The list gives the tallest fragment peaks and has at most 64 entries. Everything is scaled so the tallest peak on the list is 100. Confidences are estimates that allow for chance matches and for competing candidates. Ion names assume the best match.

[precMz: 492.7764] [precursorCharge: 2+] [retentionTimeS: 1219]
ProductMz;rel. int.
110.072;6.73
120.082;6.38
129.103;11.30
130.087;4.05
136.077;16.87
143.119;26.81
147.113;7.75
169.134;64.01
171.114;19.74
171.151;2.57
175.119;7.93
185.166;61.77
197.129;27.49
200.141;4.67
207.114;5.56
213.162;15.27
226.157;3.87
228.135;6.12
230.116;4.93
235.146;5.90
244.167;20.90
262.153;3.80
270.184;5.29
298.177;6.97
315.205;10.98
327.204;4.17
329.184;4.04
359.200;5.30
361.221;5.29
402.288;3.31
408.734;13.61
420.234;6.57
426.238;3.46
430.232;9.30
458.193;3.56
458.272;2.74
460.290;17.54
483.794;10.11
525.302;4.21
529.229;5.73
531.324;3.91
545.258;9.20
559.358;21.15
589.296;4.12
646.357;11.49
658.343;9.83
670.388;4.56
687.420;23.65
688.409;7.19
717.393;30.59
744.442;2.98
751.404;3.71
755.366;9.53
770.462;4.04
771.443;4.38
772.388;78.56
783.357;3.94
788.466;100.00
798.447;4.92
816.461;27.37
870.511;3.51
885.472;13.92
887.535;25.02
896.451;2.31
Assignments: y1-H2O (129.103) | y1-NH3 (130.087) | y1 (147.113) | a2 (185.166) | b2 (213.162) | y2-H2O (226.157) | y2 (244.167) | y3-NH3 (298.177) | y3 (315.205) | b3 (327.204) | y4 (430.232) | NLDD internal (458.193) | y5 (545.258) | y6 (658.343) | y7-NH3 (755.366) | y7 (772.388) | y8 (885.472)
Rank 1: VINLDDAPK
Estimated confidence: 99%
PTMs: none
Chemical formula: C43H73N11O15
Error: +9.6 ppm
Matched intensity: 32%
Cleavages seen: 8 of 8
Protein match: Heterodisulfide reductase subunit A (C3Y92_17700, A0A4P6I4P8)
Location: 165-173
Neutral mass: 983.538 Da
Stretches of unproven order: none

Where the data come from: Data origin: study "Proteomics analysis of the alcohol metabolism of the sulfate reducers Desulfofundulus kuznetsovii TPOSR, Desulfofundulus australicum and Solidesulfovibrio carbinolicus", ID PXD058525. Sample conditions: material: cells; genotype: wild type; treatment: electron donor: methanol; dose: 20 mM; medium: sulfate basal medium with cobalt and vitamin B12; time: mid-exponential phase. The protease here was trypsin. Run on Orbitrap Exploris 480, fragmented with HCD.